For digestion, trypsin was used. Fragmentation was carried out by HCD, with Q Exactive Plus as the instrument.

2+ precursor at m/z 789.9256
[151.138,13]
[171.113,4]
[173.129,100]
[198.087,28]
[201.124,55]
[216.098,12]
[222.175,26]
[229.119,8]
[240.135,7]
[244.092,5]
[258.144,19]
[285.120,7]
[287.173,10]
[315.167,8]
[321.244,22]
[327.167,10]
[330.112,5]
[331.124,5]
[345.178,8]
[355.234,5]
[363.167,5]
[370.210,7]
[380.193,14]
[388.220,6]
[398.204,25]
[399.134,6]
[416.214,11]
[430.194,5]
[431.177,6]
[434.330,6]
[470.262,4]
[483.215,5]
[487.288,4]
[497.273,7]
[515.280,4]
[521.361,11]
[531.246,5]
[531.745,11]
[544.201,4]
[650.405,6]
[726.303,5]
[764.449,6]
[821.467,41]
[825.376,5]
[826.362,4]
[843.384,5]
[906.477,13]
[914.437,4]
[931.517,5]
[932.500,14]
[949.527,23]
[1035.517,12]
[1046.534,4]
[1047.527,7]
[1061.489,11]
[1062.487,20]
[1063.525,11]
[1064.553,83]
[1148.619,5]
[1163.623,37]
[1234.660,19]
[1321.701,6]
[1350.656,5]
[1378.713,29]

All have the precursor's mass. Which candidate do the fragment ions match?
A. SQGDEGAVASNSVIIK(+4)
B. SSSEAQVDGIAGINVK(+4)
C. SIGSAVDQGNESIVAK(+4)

Chosen: C (SIGSAVDQGNESIVAK(+4)).

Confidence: fairly high, 90%
Peak labels:
| m/z | ion |
|---|---|
| 151.138 | y(1) |
| 171.113 | internal IG |
| 173.129 | a(2) |
| 198.087 | internal GSA-H2O |
| 201.124 | b(2) |
| 216.098 | internal GSA |
| 222.175 | y(2) |
| 240.135 | b(3)-H2O |
| 244.092 | internal DQ |
| 258.144 | b(3) |
| 315.167 | internal GSAV |
| 321.244 | y(3) |
| 327.167 | b(4)-H2O |
| 331.124 | internal NES |
| 345.178 | b(4) |
| 388.220 | a(5) |
| 398.204 | b(5)-H2O |
| 416.214 | b(5) |
| 434.330 | y(4) |
| 487.288 | a(6) |
| 497.273 | b(6)-H2O |
| 515.280 | b(6) |
| 521.361 | y(5) |
| 650.405 | y(6) |
| 764.449 | y(7) |
| 821.467 | y(8) |
| 931.517 | y(9)-H2O |
| 932.500 | y(9)-NH3 |
| 949.527 | y(9) |
| 1046.534 | y(10)-H2O |
| 1047.527 | y(10)-NH3 |
| 1064.553 | y(10) |
| 1163.623 | y(11) |
| 1234.660 | y(12) |
| 1321.701 | y(13) |
| 1378.713 | y(14) |